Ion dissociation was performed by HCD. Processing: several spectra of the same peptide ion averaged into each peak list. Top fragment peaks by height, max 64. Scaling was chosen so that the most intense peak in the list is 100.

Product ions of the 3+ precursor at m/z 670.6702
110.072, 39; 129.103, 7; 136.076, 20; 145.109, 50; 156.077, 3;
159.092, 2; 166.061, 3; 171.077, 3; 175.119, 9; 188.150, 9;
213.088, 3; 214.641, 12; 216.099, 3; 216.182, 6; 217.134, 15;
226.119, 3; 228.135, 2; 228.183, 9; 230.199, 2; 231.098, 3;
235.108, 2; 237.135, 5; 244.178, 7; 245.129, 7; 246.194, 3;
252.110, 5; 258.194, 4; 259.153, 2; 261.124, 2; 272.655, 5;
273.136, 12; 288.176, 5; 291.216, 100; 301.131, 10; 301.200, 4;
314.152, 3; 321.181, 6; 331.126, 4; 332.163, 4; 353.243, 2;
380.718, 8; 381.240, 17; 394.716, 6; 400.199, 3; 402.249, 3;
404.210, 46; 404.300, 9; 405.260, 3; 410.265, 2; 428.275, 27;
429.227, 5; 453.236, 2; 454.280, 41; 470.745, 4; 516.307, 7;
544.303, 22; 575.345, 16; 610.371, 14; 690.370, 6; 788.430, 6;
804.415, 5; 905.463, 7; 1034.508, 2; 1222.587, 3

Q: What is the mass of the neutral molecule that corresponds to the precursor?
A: By the relation M = (m/z − 1.00728) × 3, M is 2008.989 Da.

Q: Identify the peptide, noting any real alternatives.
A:
* [iTRAQ4plex]-VHYPFSTETNDFHK[iTRAQ4plex] | very strong

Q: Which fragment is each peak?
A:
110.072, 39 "H immonium"; 129.103, 7 "?"; 136.076, 20 "Y immonium"; 145.109, 50 "cleaved tag"; 156.077, 3 "?";
159.092, 2 "?"; 166.061, 3 "?"; 171.077, 3 "?"; 175.119, 9 "?"; 188.150, 9 "?";
213.088, 3 "internal TE-H2O"; 214.641, 12 "y_2++"; 216.099, 3 "internal TN"; 216.182, 6 "a_1"; 217.134, 15 "internal PF-CO";
226.119, 3 "?"; 228.135, 2 "?"; 228.183, 9 "?"; 230.199, 2 "?"; 231.098, 3 "internal TE";
235.108, 2 "internal FS"; 237.135, 5 "?"; 244.178, 7 "b_1"; 245.129, 7 "internal PF"; 246.194, 3 "?";
252.110, 5 "?"; 258.194, 4 "?"; 259.153, 2 "?"; 261.124, 2 "internal YP"; 272.655, 5 "b_3++";
273.136, 12 "internal HY-CO"; 288.176, 5 "y_3++"; 291.216, 100 "y_1"; 301.131, 10 "internal HY"; 301.200, 4 "?";
314.152, 3 "internal PFS-H2O"; 321.181, 6 "b_4++"; 331.126, 4 "internal TND"; 332.163, 4 "internal PFS"; 353.243, 2 "a_2";
380.718, 8 "?"; 381.240, 17 "b_2"; 394.716, 6 "b_5++"; 400.199, 3 "?"; 402.249, 3 "?";
404.210, 46 "?"; 404.300, 9 "?"; 405.260, 3 "?"; 410.265, 2 "y_2-H2O"; 428.275, 27 "y_2";
429.227, 5 "b_6-H2O++"; 453.236, 2 "y_6++"; 454.280, 41 "?"; 470.745, 4 "?"; 516.307, 7 "a_3";
544.303, 22 "b_3"; 575.345, 16 "y_3"; 610.371, 14 "?"; 690.370, 6 "y_4"; 788.430, 6 "b_5";
804.415, 5 "y_5"; 905.463, 7 "y_6"; 1034.508, 2 "y_7"; 1222.587, 3 "y_9"

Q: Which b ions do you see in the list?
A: b1, b2, b3, b4 and b5.